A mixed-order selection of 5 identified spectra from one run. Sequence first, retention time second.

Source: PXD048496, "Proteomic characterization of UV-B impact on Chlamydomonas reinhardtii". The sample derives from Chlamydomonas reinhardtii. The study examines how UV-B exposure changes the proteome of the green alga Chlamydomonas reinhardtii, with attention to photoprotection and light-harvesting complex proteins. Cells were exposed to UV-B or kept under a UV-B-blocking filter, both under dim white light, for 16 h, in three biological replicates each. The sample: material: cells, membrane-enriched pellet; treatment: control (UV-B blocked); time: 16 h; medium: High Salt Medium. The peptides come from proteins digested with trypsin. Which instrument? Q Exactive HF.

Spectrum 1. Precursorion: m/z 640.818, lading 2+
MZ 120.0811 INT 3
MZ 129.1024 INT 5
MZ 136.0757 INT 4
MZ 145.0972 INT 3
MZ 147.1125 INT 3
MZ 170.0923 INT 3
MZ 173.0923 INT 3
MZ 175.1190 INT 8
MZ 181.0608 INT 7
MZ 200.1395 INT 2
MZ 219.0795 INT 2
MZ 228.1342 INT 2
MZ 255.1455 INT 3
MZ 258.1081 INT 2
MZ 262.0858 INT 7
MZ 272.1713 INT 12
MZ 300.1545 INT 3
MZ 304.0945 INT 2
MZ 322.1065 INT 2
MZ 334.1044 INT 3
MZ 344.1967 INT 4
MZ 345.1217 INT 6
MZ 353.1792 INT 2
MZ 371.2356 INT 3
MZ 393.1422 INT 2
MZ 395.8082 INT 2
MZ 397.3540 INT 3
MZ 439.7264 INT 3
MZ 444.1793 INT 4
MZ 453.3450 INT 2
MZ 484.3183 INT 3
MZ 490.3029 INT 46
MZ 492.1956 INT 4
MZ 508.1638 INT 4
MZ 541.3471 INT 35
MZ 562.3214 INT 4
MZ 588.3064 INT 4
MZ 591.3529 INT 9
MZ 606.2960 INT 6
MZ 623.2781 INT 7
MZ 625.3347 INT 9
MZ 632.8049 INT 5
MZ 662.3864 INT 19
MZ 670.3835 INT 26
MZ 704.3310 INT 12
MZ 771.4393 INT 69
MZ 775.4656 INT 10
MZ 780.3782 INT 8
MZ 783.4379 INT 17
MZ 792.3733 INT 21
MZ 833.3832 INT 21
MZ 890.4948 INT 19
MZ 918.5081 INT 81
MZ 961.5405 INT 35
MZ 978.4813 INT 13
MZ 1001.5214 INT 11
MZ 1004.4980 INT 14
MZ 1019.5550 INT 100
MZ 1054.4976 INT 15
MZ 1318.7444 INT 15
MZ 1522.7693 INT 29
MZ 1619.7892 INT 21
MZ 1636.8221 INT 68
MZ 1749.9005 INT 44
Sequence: NM[+15.9949]TFTEGLVPR (prob. 99%)
Interpreted peaks: immonium F (120.0811) | y1+ (175.1190) | y2-NH3+ (255.1455) | b2+ (262.0858) | y2+ (272.1713) | internal EGL (300.1545) | b3-H2O+ (345.1217) | y3+ (371.2356) | y4+ (484.3183) | b4-H2O+ (492.1956) | y5+ (541.3471) | y6+ (670.3835) | y7+ (771.4393) | y8+ (918.5081) | y9+ (1019.5550)
Retention time: 30.8 min

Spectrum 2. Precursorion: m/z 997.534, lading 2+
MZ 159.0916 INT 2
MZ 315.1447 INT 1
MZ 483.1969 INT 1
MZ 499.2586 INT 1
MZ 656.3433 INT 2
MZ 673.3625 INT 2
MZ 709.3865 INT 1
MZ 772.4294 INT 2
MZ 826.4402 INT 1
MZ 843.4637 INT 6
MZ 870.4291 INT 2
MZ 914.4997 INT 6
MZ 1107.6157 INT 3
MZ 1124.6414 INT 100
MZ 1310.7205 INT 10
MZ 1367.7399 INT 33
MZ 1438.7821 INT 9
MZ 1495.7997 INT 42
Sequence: LAWQGAGWPLAAVQELQR (prob. 99%)
Interpreted peaks: immonium W (159.0916) | internal WQ (315.1447) | y5+ (673.3625) | y6+ (772.4294) | y7-NH3+ (826.4402) | y7+ (843.4637) | b8+ (870.4291) | y8+ (914.4997) | y10-NH3+ (1107.6157) | y10+ (1124.6414) | y11+ (1310.7205) | y12+ (1367.7399) | y13+ (1438.7821) | y14+ (1495.7997)
Retention time: 97.0 min

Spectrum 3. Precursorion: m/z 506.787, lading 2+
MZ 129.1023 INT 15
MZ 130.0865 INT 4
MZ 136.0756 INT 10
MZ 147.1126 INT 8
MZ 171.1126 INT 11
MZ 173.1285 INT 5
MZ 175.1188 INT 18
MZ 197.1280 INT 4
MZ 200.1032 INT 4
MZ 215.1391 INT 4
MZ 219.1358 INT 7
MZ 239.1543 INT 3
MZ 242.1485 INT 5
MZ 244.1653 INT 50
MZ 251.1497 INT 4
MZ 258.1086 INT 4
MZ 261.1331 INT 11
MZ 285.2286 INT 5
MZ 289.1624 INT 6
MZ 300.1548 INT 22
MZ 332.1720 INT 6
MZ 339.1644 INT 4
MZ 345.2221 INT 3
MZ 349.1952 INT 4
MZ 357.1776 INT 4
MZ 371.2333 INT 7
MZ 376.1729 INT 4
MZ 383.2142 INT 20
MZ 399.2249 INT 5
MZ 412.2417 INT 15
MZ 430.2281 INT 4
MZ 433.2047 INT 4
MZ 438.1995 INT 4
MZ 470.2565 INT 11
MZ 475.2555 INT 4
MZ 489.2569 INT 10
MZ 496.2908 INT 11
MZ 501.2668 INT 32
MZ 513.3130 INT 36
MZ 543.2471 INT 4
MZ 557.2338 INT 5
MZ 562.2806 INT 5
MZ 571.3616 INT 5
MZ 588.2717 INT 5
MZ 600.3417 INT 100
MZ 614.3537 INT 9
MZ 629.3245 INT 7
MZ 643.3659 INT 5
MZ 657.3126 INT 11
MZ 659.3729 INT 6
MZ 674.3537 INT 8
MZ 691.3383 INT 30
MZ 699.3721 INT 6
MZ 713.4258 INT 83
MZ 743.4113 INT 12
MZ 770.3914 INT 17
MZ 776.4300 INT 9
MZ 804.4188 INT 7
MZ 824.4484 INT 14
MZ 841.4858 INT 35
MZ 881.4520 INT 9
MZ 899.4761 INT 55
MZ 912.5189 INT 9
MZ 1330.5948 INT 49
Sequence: LGELVAADPK (prob. 99%)
Interpreted peaks: y1-H2O+ (129.1023) | y1-NH3+ (130.0865) | y1+ (147.1126) | b2+ (171.1126) | internal VAA (242.1485) | y2+ (244.1653) | internal AAD (258.1086) | b3+ (300.1548) | internal VAAD (357.1776) | internal GELV (399.2249) | y4+ (430.2281) | y5+ (501.2668) | y8-H2O+ (824.4484) | y9+ (899.4761)
Retention time: 17.2 min

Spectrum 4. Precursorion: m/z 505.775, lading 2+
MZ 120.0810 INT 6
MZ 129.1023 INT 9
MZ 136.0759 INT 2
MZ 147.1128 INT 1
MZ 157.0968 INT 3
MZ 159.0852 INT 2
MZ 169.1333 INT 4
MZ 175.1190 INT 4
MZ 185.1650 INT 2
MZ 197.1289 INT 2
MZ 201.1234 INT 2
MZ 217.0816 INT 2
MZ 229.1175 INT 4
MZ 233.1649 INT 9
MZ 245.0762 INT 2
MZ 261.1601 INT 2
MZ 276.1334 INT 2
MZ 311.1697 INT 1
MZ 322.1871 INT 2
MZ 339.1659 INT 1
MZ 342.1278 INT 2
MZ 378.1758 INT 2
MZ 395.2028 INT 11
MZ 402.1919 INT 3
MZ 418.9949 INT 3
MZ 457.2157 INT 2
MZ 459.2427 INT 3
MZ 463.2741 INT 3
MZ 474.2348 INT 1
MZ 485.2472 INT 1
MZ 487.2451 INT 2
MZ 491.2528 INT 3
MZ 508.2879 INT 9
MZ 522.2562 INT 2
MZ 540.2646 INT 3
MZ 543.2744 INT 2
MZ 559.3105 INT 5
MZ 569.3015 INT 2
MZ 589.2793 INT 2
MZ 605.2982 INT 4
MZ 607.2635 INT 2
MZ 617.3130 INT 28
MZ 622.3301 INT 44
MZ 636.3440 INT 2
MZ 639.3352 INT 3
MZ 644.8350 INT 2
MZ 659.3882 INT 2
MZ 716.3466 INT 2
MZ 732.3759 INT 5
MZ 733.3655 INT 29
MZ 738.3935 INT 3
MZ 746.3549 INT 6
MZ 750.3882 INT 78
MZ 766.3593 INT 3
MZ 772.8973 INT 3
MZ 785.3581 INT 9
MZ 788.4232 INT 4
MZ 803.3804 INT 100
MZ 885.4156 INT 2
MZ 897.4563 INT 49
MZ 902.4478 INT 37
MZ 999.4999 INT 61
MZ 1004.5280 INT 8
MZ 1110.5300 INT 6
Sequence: IFQNIYGR (prob. 99%)
Interpreted peaks: immonium F (120.0810) | immonium Y (136.0759) | y1+ (175.1190) | a2+ (233.1649) | b2+ (261.1601) | internal FQ (276.1334) | y3-NH3+ (378.1758) | y3+ (395.2028) | b4-H2O+ (485.2472) | y4+ (508.2879) | y5-NH3+ (605.2982) | y5+ (622.3301) | y6-NH3+ (733.3655) | y6+ (750.3882) | y7+ (897.4563)
Retention time: 23.9 min

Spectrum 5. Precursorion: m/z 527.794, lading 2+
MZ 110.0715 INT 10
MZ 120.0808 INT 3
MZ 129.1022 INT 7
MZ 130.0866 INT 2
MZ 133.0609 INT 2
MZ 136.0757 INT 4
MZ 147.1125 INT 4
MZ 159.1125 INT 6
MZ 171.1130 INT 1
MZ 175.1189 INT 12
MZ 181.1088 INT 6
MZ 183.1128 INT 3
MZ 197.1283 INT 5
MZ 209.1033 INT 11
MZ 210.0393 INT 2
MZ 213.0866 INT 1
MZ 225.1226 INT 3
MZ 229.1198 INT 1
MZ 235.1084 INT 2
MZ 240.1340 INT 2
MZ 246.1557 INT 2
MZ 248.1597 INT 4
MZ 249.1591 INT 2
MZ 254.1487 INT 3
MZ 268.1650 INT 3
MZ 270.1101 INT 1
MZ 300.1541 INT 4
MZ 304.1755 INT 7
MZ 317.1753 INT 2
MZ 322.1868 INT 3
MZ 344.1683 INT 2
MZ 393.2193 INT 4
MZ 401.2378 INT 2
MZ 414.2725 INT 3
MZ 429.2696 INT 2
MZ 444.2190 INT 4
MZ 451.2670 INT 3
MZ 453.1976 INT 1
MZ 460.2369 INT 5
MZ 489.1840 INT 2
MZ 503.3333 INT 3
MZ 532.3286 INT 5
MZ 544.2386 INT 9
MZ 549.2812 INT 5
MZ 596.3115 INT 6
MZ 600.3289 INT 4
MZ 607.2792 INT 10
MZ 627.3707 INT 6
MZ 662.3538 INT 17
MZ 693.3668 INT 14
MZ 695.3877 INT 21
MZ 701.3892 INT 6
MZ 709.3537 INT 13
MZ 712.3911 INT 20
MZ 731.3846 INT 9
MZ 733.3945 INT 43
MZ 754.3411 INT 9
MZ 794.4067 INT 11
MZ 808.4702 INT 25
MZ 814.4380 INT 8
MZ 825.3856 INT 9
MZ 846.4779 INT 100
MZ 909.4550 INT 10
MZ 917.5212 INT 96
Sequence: HALAITSWR (prob. 99%)
Interpreted peaks: immonium H (110.0715) | y1+ (175.1189) | a2+ (181.1088) | b2+ (209.1033) | b3-H2O+ (304.1755) | b3+ (322.1868) | y2-NH3+ (344.1683) | b4+ (393.2193) | y4+ (549.2812) | y5+ (662.3538) | y6+ (733.3945) | y7+ (846.4779) | y8+ (917.5212)
Retention time: 23.1 min